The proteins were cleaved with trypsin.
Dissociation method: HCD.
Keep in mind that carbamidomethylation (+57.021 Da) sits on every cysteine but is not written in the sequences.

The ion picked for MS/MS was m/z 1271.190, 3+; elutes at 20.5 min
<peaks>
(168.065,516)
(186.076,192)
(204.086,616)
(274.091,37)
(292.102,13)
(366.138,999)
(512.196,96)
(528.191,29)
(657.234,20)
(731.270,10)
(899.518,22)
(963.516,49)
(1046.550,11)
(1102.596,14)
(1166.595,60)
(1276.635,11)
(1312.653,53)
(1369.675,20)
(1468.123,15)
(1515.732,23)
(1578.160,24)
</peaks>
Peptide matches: unidentified
Observed mass: 3810.548 Da